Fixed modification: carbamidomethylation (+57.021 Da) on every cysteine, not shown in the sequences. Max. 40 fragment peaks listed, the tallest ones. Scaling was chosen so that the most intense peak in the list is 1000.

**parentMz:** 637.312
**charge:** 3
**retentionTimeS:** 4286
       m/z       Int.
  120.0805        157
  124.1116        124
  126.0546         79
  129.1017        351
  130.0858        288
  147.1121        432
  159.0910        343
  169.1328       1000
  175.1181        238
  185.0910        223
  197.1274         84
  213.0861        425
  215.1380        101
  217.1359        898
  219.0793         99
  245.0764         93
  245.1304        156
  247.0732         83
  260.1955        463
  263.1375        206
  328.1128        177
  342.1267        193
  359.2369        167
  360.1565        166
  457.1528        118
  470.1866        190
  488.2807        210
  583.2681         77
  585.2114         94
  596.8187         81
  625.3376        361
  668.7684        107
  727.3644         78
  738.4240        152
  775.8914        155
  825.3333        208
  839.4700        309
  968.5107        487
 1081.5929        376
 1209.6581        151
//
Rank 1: IMDPDEQLETLHEALR
Conf.: firm, 99%
Other candidates: none found
Modifications: none | Molecular formula: C81H132N22O29S | Share of listed intensity explained: 60% | Bond coverage: 12 of 15 | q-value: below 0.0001 | Protein: N-chimaerin (Chn1, Q91V57) | Taxon: Mus musculus | Precursor neutral mass: 1908.914 Da | Residues the ladder does not order: I1-M2, D5-E6, A14-L15
Peak assignments: 175.1181 y1, 185.0910 internal DP-CO, 197.1274 internal TL-H2O, 213.0861 internal DP, 215.1380 internal TL, 217.1359 a2, 219.0793 internal MD-CO, 245.0764 internal DE, 245.1304 b2, 247.0732 internal MD, 328.1128 internal DPD, 342.1267 internal PDE, 359.2369 y3, 360.1565 b3, 457.1528 internal DPDE, 470.1866 internal PDEQ, 488.2807 y4, 583.2681 internal PDEQL, 596.8187 y10-NH3^2, 625.3376 y5, 727.3644 y12^2, 738.4240 y6, 775.8914 y13^2, 839.4700 y7, 968.5107 y8, 1081.5929 y9, 1209.6581 y10

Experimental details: The sample analysed here came from Mus musculus. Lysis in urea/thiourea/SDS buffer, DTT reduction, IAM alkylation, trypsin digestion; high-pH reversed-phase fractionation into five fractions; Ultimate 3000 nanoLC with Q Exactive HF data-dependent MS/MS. Experimental condition: material: male germ cells; fraction: fraction 1. The peptides come from proteins digested with trypsin. Spectra were acquired by HCD fragmentation; the instrument was Q Exactive HF.